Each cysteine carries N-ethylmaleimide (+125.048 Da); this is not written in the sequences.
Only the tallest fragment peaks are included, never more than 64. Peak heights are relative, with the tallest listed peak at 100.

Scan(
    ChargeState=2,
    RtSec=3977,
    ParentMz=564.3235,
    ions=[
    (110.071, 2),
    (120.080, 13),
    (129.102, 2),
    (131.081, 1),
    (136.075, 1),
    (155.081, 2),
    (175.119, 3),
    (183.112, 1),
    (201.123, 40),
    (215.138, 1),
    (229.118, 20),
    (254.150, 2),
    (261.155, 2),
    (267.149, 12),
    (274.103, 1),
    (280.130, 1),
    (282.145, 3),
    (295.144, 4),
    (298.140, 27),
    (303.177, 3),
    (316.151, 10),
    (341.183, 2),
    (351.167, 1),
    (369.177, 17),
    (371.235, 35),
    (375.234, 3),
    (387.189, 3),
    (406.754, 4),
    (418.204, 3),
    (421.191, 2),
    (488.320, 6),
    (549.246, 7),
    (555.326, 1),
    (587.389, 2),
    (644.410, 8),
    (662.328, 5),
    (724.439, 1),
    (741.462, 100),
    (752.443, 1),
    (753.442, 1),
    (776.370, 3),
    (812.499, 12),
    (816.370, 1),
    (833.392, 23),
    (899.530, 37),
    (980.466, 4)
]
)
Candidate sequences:
  DLSAPGVLSIR [secure, 99%]
Molecular formula: C49H86N14O16
Precursor error: -1.9 ppm
Intensity explained: 77%
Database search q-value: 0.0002
Termini: one end was not made by the enzyme
Ion assignments: int. PG at 155.08, y1 at 175.12, a2 at 201.12, b2 at 229.12, int. PGV at 254.15, b3-H2O at 298.14, b3 at 316.15, b4-H2O at 369.18, y7++ at 371.24, y3 at 375.23, b4 at 387.19, y8++ at 406.75, y4 at 488.32, y5 at 587.39, y6 at 644.41, y7-NH3 at 724.44, y7 at 741.46, y8 at 812.50, y9 at 899.53

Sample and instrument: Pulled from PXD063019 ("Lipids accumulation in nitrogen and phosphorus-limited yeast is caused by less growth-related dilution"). Species listed for the study: Yarrowia lipolytica and Rhodotorula toruloides. Sample details: strain: IFO0880; material: cells; method: label-free data-dependent acquisition, Orbitrap Fusion Lumos. Digestion of the proteins employed trypsin. Fragmentation type: HCD.